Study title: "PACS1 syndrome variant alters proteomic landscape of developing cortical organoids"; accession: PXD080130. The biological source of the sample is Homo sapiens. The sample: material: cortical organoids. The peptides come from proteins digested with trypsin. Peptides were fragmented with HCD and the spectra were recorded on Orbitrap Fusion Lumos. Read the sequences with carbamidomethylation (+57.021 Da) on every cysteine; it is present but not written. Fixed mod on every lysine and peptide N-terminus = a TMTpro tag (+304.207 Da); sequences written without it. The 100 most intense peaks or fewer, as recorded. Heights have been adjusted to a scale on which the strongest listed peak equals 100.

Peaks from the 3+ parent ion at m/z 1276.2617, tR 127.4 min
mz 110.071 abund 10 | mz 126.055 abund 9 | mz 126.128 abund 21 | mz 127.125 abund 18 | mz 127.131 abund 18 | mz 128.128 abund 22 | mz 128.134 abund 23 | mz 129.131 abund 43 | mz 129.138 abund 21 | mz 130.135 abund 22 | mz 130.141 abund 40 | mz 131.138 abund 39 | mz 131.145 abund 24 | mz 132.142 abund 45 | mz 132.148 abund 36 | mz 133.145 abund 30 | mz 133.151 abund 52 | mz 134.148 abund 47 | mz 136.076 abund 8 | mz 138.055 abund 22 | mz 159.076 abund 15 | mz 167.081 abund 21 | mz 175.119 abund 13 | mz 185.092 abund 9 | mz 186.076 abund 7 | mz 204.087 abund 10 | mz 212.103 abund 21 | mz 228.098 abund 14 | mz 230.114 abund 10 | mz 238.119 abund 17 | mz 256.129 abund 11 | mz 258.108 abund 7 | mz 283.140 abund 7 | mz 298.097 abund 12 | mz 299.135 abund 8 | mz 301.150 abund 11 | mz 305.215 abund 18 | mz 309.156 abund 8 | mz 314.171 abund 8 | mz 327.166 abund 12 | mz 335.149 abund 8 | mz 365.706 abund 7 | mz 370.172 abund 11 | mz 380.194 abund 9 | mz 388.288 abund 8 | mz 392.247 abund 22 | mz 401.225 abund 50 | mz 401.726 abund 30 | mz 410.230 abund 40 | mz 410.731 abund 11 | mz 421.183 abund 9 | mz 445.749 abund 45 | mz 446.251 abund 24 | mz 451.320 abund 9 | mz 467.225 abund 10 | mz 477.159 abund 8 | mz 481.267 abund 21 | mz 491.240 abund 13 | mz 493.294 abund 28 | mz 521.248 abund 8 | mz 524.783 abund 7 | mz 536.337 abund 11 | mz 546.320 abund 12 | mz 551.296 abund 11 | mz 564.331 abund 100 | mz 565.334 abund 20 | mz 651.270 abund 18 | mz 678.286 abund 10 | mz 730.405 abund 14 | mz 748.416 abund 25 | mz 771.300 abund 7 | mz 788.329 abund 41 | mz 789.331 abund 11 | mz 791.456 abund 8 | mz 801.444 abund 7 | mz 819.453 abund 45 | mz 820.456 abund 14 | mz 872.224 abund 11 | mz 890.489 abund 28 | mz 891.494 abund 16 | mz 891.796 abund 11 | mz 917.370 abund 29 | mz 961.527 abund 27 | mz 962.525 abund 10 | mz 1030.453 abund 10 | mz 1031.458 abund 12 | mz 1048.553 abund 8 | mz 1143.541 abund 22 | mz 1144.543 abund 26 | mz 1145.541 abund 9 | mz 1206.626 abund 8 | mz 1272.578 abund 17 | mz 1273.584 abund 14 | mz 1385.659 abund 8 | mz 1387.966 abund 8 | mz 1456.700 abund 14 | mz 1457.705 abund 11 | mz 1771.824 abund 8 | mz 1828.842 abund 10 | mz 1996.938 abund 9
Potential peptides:
#1 STAPSAAASASAS[+79.9663]AAASSPAGGGAEALELLEHCGVCR (50%)
#2 STAPSAAASASASAAASS[+79.9663]PAGGGAEALELLEHCGVCR (25%)
#3 STAPSAAASASASAAAS[+79.9663]SPAGGGAEALELLEHCGVCR (10%)
#4 STAPSAAASAS[+79.9663]ASAAASSPAGGGAEALELLEHCGVCR (10%)
Annotated peaks for the first candidate: 110.071 (imm H); 126.128 (reporter ion); 127.125 (reporter ion); 127.131 (reporter ion); 128.128 (reporter ion); 128.134 (reporter ion); 129.131 (reporter ion); 129.138 (reporter ion); 130.135 (reporter ion); 130.141 (reporter ion); 131.138 (reporter ion); 131.145 (reporter ion); 132.142 (reporter ion); 132.148 (reporter ion); 133.145 (reporter ion); 133.151 (reporter ion); 134.148 (reporter ion); 159.076 (SA internal); 167.081 (PS-H2O internal); 175.119 (y(1)); 185.092 (PS internal); 212.103 (SAA-H2O internal); 230.114 (SAA internal); 238.119 (APS-H2O internal); 256.129 (APS internal); 258.108 (GAE internal); 283.140 (PAGG internal); 298.097 (HC internal); 301.150 (SAAA internal); 305.215 (cleaved tag); 314.171 (EAL internal); 327.166 (APSA internal); 335.149 (y(2)); 380.194 (LEH internal); 392.247 (b(1)); 477.159 (CGVC internal); 491.240 (y(4)); 493.294 (b(2)); 536.337 (a(3)); 546.320 (b(3)-H2O); 564.331 (b(3)); 565.334 (b(3) iso1); 651.270 (y(5)); 730.405 (b(5)-H2O); 748.416 (b(5)); 771.300 (y(6)-NH3); 788.329 (y(6)); 789.331 (y(6) iso1); 791.456 (a(6)); 801.444 (b(6)-H2O); 819.453 (b(6)); 820.456 (b(6) iso1); 890.489 (b(7)); 891.494 (b(7) iso1); 917.370 (y(7)); 961.527 (b(8)); 962.525 (b(8) iso1); 1030.453 (y(8)); 1031.458 (y(8) iso1); 1048.553 (b(9)); 1143.541 (y(9)); 1144.543 (y(9) iso1); 1145.541 (y(9) iso2); 1206.626 (b(11)); 1272.578 (y(10)); 1273.584 (y(10) iso1); 1385.659 (y(11)); 1456.700 (y(12)); 1457.705 (y(12) iso1)